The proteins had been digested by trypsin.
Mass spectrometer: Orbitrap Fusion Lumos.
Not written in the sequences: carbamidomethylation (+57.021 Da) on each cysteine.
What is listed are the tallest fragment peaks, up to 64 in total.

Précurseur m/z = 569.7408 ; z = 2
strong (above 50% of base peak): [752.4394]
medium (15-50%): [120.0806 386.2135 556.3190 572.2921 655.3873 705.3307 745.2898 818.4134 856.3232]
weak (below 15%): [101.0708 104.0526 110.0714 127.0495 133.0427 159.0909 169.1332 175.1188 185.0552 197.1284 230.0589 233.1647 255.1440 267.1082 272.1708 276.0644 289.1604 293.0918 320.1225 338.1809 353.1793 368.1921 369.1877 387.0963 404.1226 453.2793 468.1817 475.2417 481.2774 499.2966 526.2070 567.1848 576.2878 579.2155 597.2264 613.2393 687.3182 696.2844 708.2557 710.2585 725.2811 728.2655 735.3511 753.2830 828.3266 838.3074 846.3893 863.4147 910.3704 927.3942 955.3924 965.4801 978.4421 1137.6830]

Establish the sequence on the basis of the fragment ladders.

The 2+ precursor at m/z 569.7408 corresponds to a neutral mass of 1137.467 Da.

Take water plus a proton (19.018) as the start and read the y series from the C-terminus:
y1 175.1188: +156.1010 = R
y2 289.1604: +114.0416 = N
y3 386.2135: +97.0531 = P
y4 572.2921: +186.0786 = W
y5 735.3511: +163.0590 = Y
y6 863.4147: +128.0636 = Q
y7 978.4421: +115.0274 = D
Delta (MH+ - last y): 160.03 = C(+57.02)

Series: b; read from: N-terminus; start: a proton (1.007):
b2 276.0644: +275.0571 = a gap (could be C(+57.02) + D, in either order)
b3 404.1226: +128.0582 = Q
b4 567.1848: +163.0622 = Y

This spectrum was matched to CDQYWPNR, which has a computed mass of 1137.466 Da.

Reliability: almost certain, 99%
Matched peaks: immonium Q (101.07); a1 (133.04); immonium W (159.09); y1 (175.12); b2 (276.06); y2 (289.16); y3-NH3 (369.19); y3 (386.21); b3-NH3 (387.10); b3 (404.12); b4 (567.18); y4 (572.29); y5 (735.35); y6-NH3 (846.39); y6 (863.41); y7 (978.44)